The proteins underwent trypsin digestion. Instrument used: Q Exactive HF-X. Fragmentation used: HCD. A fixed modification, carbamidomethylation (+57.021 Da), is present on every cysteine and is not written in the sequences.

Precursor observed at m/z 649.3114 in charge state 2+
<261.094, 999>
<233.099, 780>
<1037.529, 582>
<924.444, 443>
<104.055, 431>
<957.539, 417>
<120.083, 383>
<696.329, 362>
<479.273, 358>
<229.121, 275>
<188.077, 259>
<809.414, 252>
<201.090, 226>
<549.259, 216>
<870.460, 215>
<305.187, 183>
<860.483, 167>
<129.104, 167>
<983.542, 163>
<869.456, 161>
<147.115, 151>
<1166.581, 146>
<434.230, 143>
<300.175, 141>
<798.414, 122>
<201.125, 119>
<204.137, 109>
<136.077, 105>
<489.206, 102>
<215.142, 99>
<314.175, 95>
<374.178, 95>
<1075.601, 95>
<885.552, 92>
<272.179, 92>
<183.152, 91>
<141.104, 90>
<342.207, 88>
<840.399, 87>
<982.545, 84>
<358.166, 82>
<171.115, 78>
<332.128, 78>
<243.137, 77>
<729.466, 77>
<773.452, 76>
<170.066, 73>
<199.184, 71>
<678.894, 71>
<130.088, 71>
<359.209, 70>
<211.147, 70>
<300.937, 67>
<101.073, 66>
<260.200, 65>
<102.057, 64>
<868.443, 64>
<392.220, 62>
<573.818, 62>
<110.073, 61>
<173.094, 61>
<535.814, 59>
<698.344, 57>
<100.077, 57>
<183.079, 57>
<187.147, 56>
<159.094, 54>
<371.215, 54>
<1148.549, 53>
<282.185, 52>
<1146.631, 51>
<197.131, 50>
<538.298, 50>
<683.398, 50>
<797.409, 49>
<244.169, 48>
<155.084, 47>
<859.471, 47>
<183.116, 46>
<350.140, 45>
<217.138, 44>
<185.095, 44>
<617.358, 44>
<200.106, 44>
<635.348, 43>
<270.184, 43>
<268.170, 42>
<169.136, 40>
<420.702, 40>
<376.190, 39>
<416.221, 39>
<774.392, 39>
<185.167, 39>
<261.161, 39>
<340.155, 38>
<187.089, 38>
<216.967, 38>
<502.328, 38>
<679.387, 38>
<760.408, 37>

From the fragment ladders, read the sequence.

From precursor m/z 649.3114 and charge 2+, the neutral mass comes to 1296.608 Da.

y series, read from the C-terminus, starting from water plus a proton (19.018):
y1 147.115: +128.097 = K
y2 204.137: +57.022 = G
y3 305.187: +101.050 = T
y4 434.230: +129.043 = E
y5 549.259: +115.029 = D
y6 696.329: +147.070 = F
y7 809.414: +113.085 = L/I
y8 924.444: +115.030 = D
y9 1037.529: +113.085 = L/I
y10 1166.581: +129.052 = E
MH+ - last y ion: 131.03 = M

b series | from N-terminus | start H+ (1.007):
b2 261.094: +260.087 = perhaps E + M (order unknown)
b3 374.178: +113.084 = L/I
b4 489.206: +115.028 = D

Spectrum assigned to MELDLFDETGK (calc. 1296.591 Da). These steps cannot tell L from I.

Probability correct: 99%
Matched peaks: 102.057 = immonium E | 104.055 = immonium M | 120.083 = immonium F | 129.104 = y1-H2O | 130.088 = y1-NH3 | 147.115 = y1 | 201.125 = internal LD-CO | 204.137 = y2 | 215.142 = internal EL-CO | 229.121 = internal LD | 233.099 = a2 | 243.137 = internal EL | 261.094 = b2 | 261.161 = internal LF | 305.187 = y3 | 340.155 = y6-NH3²⁺ | 342.207 = internal LDL | 358.166 = internal ELD | 374.178 = b3 | 376.190 = internal DLF | 416.221 = y4-H2O | 434.230 = y4 | 489.206 = b4 | 549.259 = y5 | 696.329 = y6 | 809.414 = y7 | 924.444 = y8 | 1037.529 = y9 | 1166.581 = y10